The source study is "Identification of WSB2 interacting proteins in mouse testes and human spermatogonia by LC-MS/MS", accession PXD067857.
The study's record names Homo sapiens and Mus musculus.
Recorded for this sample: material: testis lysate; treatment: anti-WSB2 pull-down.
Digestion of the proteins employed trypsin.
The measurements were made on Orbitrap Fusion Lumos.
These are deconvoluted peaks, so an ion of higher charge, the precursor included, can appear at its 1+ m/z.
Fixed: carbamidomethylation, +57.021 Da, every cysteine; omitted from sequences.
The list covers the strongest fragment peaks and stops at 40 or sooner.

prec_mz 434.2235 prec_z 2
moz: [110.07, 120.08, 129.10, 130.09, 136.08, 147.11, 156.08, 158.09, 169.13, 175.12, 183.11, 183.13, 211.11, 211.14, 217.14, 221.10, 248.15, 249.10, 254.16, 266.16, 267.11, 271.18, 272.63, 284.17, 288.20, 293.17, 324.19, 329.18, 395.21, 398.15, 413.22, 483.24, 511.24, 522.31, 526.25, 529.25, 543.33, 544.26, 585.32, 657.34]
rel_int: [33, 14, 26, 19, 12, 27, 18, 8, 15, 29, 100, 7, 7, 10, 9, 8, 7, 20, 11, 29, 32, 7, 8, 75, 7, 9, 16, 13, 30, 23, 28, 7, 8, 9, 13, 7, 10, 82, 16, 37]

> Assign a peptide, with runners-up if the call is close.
{"[Gln->pyro-Glu]-QVLMEHK": "99%"}

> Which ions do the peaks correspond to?
147.11  y1
284.17  y2
413.22  y3
544.26  y4
272.63  y4++
657.34  y5
329.18  y5++
211.11  b2
324.19  b3
129.10  y1-H2O
130.09  y1-NH3
266.16  y2-H2O
395.21  y3-H2O
526.25  y4-H2O
183.11  a2
249.10  int. EH-H2O
267.11  int. EH
398.15  int. MEH
511.24  int. LMEH
110.07  imm(H)

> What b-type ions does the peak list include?
b2 and b3.

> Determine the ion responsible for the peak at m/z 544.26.
That peak, m/z 544.26, is y4: the last 4 residues (MEHK), charge 1+.

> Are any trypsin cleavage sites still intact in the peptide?
Missed cleavages: none.